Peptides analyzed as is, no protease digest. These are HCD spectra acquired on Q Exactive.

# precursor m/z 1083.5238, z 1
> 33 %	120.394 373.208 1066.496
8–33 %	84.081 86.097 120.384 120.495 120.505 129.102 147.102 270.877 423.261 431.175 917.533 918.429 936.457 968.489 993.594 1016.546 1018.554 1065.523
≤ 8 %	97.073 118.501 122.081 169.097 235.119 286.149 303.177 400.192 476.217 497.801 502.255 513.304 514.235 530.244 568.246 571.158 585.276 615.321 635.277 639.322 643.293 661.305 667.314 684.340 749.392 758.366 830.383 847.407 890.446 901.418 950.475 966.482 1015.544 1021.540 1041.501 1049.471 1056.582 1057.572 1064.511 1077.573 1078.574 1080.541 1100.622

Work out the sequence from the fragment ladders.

Given a precursor m/z of 1083.5238 and a charge of 1+, the neutral mass equals 1082.517 Da.

b ladder, read from the N-terminal end, beginning with a proton (1.007):
b2 286.149: +285.142 = a gap that fits E + R, or V + W (order open)
b3 400.192: +114.043 = N
b4 514.235: +114.043 = N
b5 585.276: +71.041 = A
b6 684.340: +99.064 = V
b7 847.407: +163.067 = Y
b8 918.429: +71.022 = A
Spacing between the final b ion and MH+ minus water: 147.08 = F

What the steps support is [gap 285.142]NNAVYAF; they leave the rest open.

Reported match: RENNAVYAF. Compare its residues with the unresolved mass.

The gap of 285.142 is RE, calculated 285.144.
Peptide mass: 1082.515 Da (calculated).

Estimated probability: 99%
What each peak is:
- 286.149: b2
- 400.192: b3
- 514.235: b4
- 568.246: b5-NH3
- 585.276: b5
- 667.314: b6-NH3
- 684.340: b6
- 830.383: b7-NH3
- 847.407: b7
- 890.446: a8
- 901.418: b8-NH3
- 918.429: b8
- 1066.496: p-NH3